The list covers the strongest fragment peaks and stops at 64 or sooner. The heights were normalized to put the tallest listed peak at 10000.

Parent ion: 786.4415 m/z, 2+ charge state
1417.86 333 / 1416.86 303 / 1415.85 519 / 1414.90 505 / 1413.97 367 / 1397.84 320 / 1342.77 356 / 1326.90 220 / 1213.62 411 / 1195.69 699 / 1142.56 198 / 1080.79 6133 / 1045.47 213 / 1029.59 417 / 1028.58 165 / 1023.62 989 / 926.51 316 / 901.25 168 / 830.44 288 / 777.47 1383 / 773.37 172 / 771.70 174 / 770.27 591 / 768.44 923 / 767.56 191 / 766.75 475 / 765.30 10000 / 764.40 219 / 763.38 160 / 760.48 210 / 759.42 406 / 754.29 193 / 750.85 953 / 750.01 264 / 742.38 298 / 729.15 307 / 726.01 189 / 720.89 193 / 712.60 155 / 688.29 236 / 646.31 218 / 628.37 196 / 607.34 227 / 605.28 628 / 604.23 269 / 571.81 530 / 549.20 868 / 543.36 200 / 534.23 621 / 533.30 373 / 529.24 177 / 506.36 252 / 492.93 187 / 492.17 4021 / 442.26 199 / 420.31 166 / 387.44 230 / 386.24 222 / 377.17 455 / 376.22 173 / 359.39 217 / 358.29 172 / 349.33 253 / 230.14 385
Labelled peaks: y3 +LAR 359.39; y5 +LA 543.36; y7 +AQ 742.38; y9 +PS 926.51; y10 +P 1023.62; y11 +G 1080.79; b1 +(+229.16)-F 377.17; b2 +D 492.17; b3 +G 549.20; b4 +P 646.31; b6 +PS 830.44; b8 +AQ 1029.59; b9 +L 1142.56; b10 +A 1213.62; b11 +L 1326.90; b12 +A 1397.84; a1 349.33; parent-H2O++ 777.47
ID: (+229.16)-FDGPPSAQLALAR (prob. 0.99)
Share of listed intensity explained: 41% | Backbone bonds with an ion: 10 of 12 | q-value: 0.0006 | From protein: PH domain-containing protein (PAPYR_8163, A0ABQ8UBC8) | Residues the ladder does not order: P5-S6, A7-Q8

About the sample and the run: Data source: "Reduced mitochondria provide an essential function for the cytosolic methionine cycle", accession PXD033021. Organism of origin: Paratrimastix pyriformis. Experimental condition: material: cells; tmt channels: differential centrifugation subcellular fractions (LOPIT). enzyme=trypsin. The spectra come from Orbitrap Fusion, and fragmentation was by CID. Fragments were measured at unit resolution, so match them within 0.5 m/z.